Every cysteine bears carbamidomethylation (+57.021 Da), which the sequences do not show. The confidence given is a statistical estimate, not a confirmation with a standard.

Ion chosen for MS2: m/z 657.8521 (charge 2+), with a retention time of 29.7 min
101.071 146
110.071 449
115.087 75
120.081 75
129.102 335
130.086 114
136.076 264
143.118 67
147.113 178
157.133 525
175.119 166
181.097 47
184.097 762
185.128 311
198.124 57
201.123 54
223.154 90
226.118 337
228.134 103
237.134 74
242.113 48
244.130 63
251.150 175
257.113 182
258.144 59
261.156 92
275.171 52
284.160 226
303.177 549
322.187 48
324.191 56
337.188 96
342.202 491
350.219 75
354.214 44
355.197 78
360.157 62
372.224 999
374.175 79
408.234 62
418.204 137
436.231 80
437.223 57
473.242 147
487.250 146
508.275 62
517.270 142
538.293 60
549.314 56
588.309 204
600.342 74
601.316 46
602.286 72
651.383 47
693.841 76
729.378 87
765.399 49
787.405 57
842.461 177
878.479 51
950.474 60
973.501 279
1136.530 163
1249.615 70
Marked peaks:
y1 147.113
y2 275.171
y3 372.224
y4 487.250
y6 729.378
y7 842.461
y8 973.501
b2 342.202
b3 473.242
y1-H2O 129.102
y1-NH3 130.086
y2-NH3 258.144
y3-H2O 354.214
y3-NH3 355.197
b2-H2O 324.191
internal MLE 374.175
internal K[Succinyl]MLE 602.286
imm Q 101.071
Matches:
1) IK[Succinyl]MLEIDPQK (confidence 0.90)
Molecular formula: C58H99N13O19S | Precursor mass error: -0.3 ppm | Matched intensity: 35% | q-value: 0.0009 | Taxon: Mus musculus | Observed mass: 1313.690 Da | Residues whose order the peaks leave open: I1-K2, E5-I6

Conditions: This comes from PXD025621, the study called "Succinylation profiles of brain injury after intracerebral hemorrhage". The material is from Mus musculus. Recorded for this sample: strain: C57BL/6; material: brain tissue; treatment: sham (saline injection); time: 3 days after surgery; extract: succinyllysine-enriched peptides. Digestion protease: trypsin. These are HCD spectra acquired on Q Exactive HF.